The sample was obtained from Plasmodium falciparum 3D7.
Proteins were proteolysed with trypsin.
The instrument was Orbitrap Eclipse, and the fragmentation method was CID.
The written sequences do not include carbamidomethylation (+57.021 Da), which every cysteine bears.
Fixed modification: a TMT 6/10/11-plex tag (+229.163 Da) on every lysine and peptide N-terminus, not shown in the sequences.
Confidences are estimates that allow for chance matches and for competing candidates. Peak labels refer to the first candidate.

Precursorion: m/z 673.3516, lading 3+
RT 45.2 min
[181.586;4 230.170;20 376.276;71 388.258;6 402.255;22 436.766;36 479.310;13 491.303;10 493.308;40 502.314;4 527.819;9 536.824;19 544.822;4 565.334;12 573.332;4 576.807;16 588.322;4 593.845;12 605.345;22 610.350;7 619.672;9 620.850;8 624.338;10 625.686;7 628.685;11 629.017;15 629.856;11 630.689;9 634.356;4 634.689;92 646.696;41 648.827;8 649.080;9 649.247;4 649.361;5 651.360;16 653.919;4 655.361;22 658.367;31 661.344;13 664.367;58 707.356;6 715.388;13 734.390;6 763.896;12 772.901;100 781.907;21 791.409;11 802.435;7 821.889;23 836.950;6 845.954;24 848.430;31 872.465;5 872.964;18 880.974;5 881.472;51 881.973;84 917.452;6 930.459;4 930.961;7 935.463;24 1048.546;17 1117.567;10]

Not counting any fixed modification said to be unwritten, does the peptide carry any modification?
Yes. Modification entry: phosphorylation on S4.

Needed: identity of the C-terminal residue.
Lysine (K)

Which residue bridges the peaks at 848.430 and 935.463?
The gap amounts to 87.033; the matching residue is serine (S) at residue mass 87.032.

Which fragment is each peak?
* 376.28 = y1
* 491.30 = y2
* 605.35 = y3
* 734.39 = y4
* 791.41 = y5
* 848.43 = y6
* 935.46 = y7
* 1048.55 = y8
* 402.26 = b3++
* 707.36 = b9++
* 821.89 = b11++
* 588.32 = y3-NH3
* 917.45 = y7-H2O
* 1117.57 = y9-H3PO4
* 802.44 = y11-H3PO4++
* 436.77 = b4-H3PO4++
* 493.31 = b5-H3PO4++
* 536.82 = b6-H3PO4++
* 576.81 = b6-H2O++
* 565.33 = b7-H3PO4++
* 593.85 = b8-H3PO4++
* 658.37 = b9-H3PO4++
* 715.39 = b10-H3PO4++
* 772.90 = b11-H3PO4++
* 230.17 = tag ion

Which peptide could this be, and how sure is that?
SKES[+79.9663]LSGGENDK
Probability: 0.99
Alternative assignments: n/a

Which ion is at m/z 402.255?
m/z 402.255 is identified as b3++, representing the first 3 residues (SKE), charge 2+.

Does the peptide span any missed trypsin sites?
1, namely after K2.

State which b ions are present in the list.
b3, b9 and b11.

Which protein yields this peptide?
Uncharacterized protein (PF3D7_0529400.1, A0A143ZXE1), residues 1056 to 1067; the same sequence is also encoded elsewhere (other genes: 1).